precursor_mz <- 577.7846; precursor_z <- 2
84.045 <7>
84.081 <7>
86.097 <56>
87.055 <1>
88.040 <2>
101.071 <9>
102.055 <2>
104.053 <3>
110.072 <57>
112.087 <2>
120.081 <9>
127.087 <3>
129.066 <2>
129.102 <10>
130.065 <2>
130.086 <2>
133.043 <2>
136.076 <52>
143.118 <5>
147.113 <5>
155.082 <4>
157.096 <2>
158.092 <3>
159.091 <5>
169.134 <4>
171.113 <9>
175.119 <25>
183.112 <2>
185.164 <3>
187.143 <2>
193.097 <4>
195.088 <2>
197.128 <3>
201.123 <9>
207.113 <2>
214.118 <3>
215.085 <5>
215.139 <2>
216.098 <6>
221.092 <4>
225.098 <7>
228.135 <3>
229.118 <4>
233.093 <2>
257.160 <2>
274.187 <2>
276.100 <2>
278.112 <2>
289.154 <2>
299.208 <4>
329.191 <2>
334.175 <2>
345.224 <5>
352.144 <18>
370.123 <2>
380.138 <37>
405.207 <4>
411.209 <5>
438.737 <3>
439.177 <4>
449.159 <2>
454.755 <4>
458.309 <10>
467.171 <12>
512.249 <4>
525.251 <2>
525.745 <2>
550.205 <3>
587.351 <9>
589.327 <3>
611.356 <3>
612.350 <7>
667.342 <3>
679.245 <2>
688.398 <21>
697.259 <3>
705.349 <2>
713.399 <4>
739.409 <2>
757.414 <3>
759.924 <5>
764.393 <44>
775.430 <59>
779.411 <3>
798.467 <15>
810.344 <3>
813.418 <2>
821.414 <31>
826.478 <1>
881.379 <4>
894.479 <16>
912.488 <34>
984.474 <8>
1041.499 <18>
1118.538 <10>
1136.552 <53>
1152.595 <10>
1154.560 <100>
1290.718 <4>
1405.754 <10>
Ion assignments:
175.119,y1
274.187,y2
345.224,y3
458.309,y4
587.351,y5
688.398,y6
775.430,y7
912.488,y8
380.138,b3
467.171,b4
697.259,b6
810.344,b7
881.379,b8
158.092,y1-NH3
257.160,y2-NH3
757.414,y7-H2O
894.479,y8-H2O
449.159,b4-H2O
550.205,b5-H2O
679.245,b6-H2O
215.085,a2
352.144,a3
439.177,a4
1154.560,prec
143.118,AV-CO internal
171.113,AV internal
225.098,HS internal
84.045,immonium E-H2O
86.097,immonium L/I
102.055,immonium E
110.072,immonium H
112.087,immonium R-NH3
Rank 1: C[+39.9949]VHSTELAVR
Confidence: likely, 75%

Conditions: The biological material was derived from Nematostella vectensis. The study compares proteomes, especially toxin abundances, across life stages of the sea anemone Nematostella vectensis. Unfertilized eggs (4 replicates) were re-run separately from other stages to avoid carry-over of abundant adult toxins, and one adult female sample was re-run for comparability with the earlier dataset. For digestion, trypsin was used. Measurements were performed with Q Exactive as the instrument. Charge deconvolution was applied to those fragments whose charge was readable.